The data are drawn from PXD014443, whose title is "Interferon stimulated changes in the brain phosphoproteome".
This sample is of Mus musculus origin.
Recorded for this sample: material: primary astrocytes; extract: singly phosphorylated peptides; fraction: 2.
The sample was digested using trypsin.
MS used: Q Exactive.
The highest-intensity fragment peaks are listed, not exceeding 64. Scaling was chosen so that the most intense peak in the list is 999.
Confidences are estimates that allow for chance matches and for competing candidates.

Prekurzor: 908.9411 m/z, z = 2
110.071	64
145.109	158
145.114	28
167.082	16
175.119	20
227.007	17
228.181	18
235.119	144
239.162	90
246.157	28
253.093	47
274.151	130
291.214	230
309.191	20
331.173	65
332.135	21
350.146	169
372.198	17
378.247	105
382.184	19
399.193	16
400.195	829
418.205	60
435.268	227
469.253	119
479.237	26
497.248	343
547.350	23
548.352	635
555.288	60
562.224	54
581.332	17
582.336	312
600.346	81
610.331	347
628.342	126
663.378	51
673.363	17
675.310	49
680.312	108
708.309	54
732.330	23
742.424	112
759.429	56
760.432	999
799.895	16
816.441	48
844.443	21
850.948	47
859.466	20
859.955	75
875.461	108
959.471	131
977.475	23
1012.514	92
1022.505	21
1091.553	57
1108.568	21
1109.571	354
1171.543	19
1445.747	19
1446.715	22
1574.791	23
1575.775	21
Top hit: [iTRAQ4plex]-EGS[Phospho]PIPHDPDLGSK[iTRAQ4plex]
P(correct): 99%
Elemental formula: C70[13C]6H122N19[15N]2O28P | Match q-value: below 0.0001 | Source protein: Forkhead box protein K1 (Foxk1, P42128) | Location: 429-442 | Measured neutral mass: 1815.868 Da
Explained peaks:
291.21 y1
378.25 y2
435.27 y3
548.35 y4
663.38 y5
760.43 y6
875.46 y7
1012.51 y8
1109.57 y9
555.29 y9++
274.15 b1
331.17 b2
708.31 b5
742.42 y6-H2O
1091.55 y9-H2O
1445.75 y13-H3PO4
400.20 b3-H3PO4
497.25 b4-H3PO4
610.33 b5-H3PO4
844.44 b7-H3PO4
959.47 b8-H3PO4
1171.54 b10-H3PO4
246.16 a1
680.31 a5
859.96 precursor-H3PO4++
235.12 internal PH
253.09 internal HD
350.15 internal PHD
562.22 internal PHDPD
675.31 internal PHDPDL
110.07 Imm-H
145.11 whole tag